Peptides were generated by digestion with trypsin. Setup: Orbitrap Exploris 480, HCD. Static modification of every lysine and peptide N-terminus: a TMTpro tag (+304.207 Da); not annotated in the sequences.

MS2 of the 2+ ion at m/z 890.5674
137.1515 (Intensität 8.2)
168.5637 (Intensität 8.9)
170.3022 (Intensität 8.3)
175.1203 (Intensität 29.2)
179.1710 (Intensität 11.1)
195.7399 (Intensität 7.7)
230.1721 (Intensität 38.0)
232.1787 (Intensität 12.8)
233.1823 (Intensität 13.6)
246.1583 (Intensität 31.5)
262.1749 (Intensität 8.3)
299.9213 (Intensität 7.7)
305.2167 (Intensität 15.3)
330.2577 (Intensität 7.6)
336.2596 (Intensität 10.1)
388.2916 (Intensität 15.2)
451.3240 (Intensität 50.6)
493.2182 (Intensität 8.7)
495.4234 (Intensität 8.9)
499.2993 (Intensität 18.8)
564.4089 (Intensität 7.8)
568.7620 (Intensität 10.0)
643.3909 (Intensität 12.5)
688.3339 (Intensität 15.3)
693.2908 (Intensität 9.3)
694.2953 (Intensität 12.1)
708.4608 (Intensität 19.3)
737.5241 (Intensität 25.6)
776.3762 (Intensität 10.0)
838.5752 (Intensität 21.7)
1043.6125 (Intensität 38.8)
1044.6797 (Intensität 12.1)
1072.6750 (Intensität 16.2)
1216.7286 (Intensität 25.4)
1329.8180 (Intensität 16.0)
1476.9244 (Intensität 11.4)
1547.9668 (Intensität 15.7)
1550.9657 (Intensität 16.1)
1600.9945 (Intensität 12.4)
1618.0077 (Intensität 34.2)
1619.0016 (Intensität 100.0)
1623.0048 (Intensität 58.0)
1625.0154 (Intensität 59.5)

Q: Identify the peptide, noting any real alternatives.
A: KTSFGSLK, almost certain, 99%

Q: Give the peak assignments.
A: y1 at 451.3240; y2 at 564.4089; y4 at 708.4608; y7 at 1043.6125; b1 at 737.5241; b2 at 838.5752; b4 at 1072.6750; b6 at 1216.7286; b7 at 1329.8180; a4 at 1044.6797; tag ion at 305.2167

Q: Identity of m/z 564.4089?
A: You are looking at y2 at m/z 564.4089, which corresponds to the last 2 residues (LK), charge 1+.

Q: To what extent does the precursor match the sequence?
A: From the calculated m/z, 890.5611, an error of +7.1 ppm follows.